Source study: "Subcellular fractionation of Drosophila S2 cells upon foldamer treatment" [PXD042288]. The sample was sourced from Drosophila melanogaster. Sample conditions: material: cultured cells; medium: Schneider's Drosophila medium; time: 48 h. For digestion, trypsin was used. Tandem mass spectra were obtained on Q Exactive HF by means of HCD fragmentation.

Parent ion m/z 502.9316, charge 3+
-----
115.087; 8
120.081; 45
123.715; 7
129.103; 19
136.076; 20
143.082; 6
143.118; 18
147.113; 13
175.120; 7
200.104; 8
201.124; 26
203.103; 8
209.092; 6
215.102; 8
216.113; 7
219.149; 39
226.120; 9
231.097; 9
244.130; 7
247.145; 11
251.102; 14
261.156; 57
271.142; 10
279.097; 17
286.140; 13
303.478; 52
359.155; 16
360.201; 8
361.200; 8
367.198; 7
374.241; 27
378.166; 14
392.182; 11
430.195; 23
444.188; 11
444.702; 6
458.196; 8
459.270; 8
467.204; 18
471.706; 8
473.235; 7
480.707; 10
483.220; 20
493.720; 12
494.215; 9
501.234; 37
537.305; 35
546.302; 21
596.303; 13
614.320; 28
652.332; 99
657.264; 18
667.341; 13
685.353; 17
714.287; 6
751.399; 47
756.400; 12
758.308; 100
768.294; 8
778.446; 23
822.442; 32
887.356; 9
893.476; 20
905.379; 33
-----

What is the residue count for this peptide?
14 amino acid residues.

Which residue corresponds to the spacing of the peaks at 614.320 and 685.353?
It works out to 71.033, which fits alanine (A) (residue mass 71.037).

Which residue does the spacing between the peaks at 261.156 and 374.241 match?
The match is leucine or isoleucine (L/I): gap 113.085, residue mass 113.084.

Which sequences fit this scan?
TEQAALAAVDYINK (prob. 0.99)

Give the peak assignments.
y1 (147.113); y2 (261.156); y3 (374.241); y4 (537.305); y5 (652.332); y6 (751.399); y7 (822.442); y8 (893.476); b2 (231.097); b3 (359.155); b4 (430.195); b5 (501.234); b6 (614.320); b7 (685.353); y1-H2O (129.103); y2-NH3 (244.130); y6-H2O++ (367.198); b5-H2O (483.220); b6-H2O (596.303); b7-H2O (667.341); a2 (203.103); a5 (473.235); int(AA-CO) (115.087); int(AA) (143.082); int(QA) (200.104); int(VD) (215.102); int(DY-CO) (251.102); int(QAA) (271.142); int(DY) (279.097); int(AVD) (286.140); int(VDY) (378.166); int(DYI) (392.182); immonium Y (136.076)

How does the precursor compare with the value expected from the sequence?
The error is +0.3 ppm, given a calculated m/z of 502.9315.

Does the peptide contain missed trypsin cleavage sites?
Missed sites: 0.